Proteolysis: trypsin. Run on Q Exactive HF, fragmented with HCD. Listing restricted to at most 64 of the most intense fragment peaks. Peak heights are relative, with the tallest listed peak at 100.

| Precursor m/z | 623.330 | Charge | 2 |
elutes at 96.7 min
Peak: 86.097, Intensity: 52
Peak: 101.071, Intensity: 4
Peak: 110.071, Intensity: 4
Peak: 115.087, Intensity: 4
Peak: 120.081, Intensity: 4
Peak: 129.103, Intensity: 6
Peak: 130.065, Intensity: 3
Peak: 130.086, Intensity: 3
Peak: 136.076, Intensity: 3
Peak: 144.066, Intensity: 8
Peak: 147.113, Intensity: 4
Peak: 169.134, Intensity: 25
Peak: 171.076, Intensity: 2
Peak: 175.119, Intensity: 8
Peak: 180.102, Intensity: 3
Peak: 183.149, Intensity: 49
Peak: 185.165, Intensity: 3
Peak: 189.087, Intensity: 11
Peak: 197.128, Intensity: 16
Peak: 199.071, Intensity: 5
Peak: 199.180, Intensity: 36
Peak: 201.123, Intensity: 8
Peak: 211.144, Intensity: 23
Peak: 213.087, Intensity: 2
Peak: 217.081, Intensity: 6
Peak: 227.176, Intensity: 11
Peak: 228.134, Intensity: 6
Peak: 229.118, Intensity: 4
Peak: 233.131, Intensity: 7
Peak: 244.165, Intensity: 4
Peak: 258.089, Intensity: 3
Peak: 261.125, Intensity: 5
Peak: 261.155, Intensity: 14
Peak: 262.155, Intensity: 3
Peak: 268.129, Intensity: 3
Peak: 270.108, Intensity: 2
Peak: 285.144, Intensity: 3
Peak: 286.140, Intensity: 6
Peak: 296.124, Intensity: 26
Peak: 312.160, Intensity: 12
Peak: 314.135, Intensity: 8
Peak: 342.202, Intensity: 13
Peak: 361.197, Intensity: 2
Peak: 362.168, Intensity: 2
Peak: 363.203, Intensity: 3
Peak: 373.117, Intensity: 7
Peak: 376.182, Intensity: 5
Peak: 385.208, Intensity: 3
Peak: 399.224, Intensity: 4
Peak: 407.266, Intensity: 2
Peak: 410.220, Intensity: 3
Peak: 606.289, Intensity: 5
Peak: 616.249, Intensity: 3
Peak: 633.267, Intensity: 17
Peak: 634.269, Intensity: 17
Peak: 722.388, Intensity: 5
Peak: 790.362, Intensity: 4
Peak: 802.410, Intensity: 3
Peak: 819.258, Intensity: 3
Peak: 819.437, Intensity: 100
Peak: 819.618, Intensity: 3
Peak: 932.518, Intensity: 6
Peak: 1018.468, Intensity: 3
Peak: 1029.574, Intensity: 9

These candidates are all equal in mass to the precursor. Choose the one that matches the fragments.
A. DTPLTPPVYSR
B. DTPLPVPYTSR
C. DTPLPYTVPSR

Option B. The matched b and y ions number 8 for A, 11 for B and 9 for C.

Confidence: 0.99
Marked peaks: immonium L/I 86.097, immonium Y 136.076, internal PV-CO 169.134, y1 175.119, internal PL-CO 183.149, a2 189.087, internal PV 197.128, b2-H2O 199.071, internal PL 211.144, b2 217.081, internal PY-CO 233.131, internal PY 261.125, y2 262.155, a3 286.140, b3-H2O 296.124, y5(2+) 312.160, b3 314.135, internal PYT 362.168, y3 363.203, internal PLPV 407.266, y7(2+) 410.220, y5-NH3 606.289, y6 722.388, y7-NH3 802.410, y7 819.437, y8 932.518, y9 1029.574